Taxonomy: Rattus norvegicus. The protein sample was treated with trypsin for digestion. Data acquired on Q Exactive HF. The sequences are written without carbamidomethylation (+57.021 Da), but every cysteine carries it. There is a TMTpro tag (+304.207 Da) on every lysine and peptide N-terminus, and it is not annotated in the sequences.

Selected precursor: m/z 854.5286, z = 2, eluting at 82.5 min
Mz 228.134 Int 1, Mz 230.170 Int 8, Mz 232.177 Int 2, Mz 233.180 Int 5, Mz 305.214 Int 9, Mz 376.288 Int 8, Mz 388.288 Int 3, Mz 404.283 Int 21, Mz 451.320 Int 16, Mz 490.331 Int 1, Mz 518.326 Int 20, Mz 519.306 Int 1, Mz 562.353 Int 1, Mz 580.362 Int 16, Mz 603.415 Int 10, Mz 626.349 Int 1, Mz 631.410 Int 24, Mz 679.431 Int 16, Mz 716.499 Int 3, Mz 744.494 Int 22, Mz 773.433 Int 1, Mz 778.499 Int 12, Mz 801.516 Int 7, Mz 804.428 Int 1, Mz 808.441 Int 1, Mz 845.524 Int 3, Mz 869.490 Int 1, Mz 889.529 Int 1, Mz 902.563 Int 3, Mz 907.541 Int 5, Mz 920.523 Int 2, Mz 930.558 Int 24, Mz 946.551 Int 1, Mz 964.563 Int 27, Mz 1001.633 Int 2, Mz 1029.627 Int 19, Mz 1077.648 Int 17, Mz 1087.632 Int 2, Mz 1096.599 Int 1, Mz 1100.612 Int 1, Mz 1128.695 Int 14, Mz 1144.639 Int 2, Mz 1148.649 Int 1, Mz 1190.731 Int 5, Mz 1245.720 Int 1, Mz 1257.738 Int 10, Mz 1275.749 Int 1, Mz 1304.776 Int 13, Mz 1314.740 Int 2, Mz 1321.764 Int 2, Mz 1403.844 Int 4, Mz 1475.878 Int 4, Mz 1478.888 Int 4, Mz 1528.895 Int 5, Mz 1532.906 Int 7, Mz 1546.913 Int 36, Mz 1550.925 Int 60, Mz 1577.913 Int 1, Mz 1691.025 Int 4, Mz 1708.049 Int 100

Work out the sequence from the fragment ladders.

Precursor at m/z 854.5286 and 2+, hence neutral mass 1707.043 Da.

y series, C-terminal end first, starting from the mass of water plus a proton (19.018):
y1 451.320: +432.302 = K(+304.21)
y2 580.362: +129.042 = E
y3 679.431: +99.069 = V
y4 778.499: +99.068 = V
y5 907.541: +129.042 = E
y6 964.563: +57.022 = G
y7 1077.648: +113.085 = L/I
y8 1190.731: +113.083 = L/I
y9 1304.776: +114.045 = N
Final y -> MH+: 403.27 = V with the terminal +304.21

b series (read from the N-terminus; start 1.007, a proton):
b1 404.283: +403.276 = V with the terminal +304.21
b2 518.326: +114.043 = N
b3 631.410: +113.084 = L/I
b4 744.494: +113.084 = L/I
b5 801.516: +57.022 = G
b6 930.558: +129.042 = E
b7 1029.627: +99.069 = V
b8 1128.695: +99.068 = V
b9 1257.738: +129.043 = E
What remains between the final b ion and the whole peptide (MH+, less water)? 432.30 = K(+304.21)

The matched peptide reads VNILGEVVEK and has a calculated mass of 1707.043 Da. The mass differences alone cannot distinguish L from I.

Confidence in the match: very strong
Interpreted peaks:
1708.049 precursor
964.563 y6
631.410 b3
930.558 b6
744.494 b4
404.283 b1
518.326 b2
1029.627 b7
1077.648 y7
580.362 y2
679.431 y3
451.320 y1
1128.695 b8
1304.776 y9
778.499 y4
603.415 a3
1257.738 b9
305.214 whole tag
376.288 a1
801.516 b5
907.541 y5
1190.731 y8
902.563 a6
845.524 precursor-H2O 2+
716.499 a4
1001.633 a7
562.353 y2-H2O
889.529 y5-H2O
490.331 a2
946.551 y6-H2O
228.134 NI internal